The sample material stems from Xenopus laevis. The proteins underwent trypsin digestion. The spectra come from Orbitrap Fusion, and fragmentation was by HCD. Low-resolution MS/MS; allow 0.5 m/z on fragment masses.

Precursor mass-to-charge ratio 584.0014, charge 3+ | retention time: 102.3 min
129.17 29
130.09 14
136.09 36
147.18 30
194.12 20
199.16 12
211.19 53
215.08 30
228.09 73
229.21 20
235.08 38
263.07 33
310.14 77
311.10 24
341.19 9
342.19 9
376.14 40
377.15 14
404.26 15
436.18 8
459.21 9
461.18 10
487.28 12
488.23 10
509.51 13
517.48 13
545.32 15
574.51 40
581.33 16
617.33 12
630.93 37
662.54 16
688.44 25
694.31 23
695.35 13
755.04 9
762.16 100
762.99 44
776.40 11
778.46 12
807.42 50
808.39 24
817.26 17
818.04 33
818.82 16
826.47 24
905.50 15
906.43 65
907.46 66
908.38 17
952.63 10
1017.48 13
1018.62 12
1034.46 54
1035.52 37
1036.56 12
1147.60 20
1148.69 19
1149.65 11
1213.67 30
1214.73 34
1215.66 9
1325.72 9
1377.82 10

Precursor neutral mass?
1748.982 Da = 3 × (m/z − 1.00728).

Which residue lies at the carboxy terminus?
K (lysine).

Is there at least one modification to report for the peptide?
No modification to report.

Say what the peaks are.
136.09 immonium Y, 147.18 y1, 228.09 b2, 310.14 y2, 404.26 y6^2, 574.51 y9^2, 581.33 y4, 630.93 y10^2, 688.44 y11^2, 694.31 y5, 695.35 y5 M+1, 762.16 y12^2, 807.42 y6, 808.39 y6 M+1, 906.43 y7, 1034.46 y8, 1035.52 y8 M+1, 1147.60 y9, 1325.72 b11

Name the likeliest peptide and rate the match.
VQFDLLQVLLRDYK
Conf.: 99%

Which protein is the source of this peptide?
DNA polymerase (pold1.L, Q642R8), residues 460 to 473; number of other genes with the same peptide: 2.